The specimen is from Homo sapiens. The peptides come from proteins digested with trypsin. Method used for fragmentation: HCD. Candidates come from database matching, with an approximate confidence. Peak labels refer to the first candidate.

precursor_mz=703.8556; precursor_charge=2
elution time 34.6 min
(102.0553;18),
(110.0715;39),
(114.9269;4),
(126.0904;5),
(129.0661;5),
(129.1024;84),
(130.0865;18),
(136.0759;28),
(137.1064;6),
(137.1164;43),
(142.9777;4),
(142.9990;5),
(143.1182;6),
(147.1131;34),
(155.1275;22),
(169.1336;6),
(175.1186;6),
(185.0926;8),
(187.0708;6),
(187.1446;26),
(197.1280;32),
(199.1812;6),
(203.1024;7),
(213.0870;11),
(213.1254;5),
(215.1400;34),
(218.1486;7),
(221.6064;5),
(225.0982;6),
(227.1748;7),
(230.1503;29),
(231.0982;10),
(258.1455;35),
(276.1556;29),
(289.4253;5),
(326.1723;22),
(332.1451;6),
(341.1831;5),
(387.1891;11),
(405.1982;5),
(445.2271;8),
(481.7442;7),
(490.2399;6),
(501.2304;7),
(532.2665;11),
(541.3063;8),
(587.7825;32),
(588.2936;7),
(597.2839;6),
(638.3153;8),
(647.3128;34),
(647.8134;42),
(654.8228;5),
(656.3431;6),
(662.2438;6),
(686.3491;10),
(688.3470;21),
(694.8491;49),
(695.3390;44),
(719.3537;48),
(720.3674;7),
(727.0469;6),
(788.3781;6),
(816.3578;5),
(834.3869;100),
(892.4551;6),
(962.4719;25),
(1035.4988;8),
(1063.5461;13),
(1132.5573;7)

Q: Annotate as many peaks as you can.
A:
m/z 147.1131: y(1) +K
m/z 276.1556: y(2) +E
m/z 405.1982: y(3) +E
m/z 719.3537: y(7)
m/z 834.3869: y(8) +D
m/z 962.4719: y(9) +K
m/z 481.7442: y(9)(2+)
m/z 532.2665: y(10)(2+) +T
m/z 647.3128: y(12)(2+) +TE
m/z 215.1400: b(2) +LT
m/z 445.2271: b(4) +ET
m/z 688.3470: b(6) +KD
m/z 129.1024: y(1)-H2O
m/z 130.0865: y(1)-NH3
m/z 258.1455: y(2)-H2O
m/z 387.1891: y(3)-H2O
m/z 587.7825: y(11)-H2O(2+)
m/z 638.3153: y(12)-H2O(2+)
m/z 197.1280: b(2)-H2O
m/z 326.1723: b(3)-H2O
m/z 187.1446: a(2)
m/z 694.8491: prec-H2O(2+)
m/z 695.3390: prec-NH3(2+)
m/z 203.1024: internal TE-CO
m/z 213.0870: internal TE-H2O
m/z 230.1503: internal TK
m/z 231.0982: internal TE
m/z 332.1451: internal TET
m/z 102.0553: Imm-E
m/z 647.8134: y(12)(2+) isotope

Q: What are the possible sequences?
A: {"LTETKDGSGLEEK": "99%"}

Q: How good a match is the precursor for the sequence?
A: The computed m/z is 703.8541; the error is therefore +2.1 ppm.

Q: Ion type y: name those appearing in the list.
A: y1, y2, y3, y7, y8, y9, y10 and y12.

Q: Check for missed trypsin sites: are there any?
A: Missed sites: 1, after K5.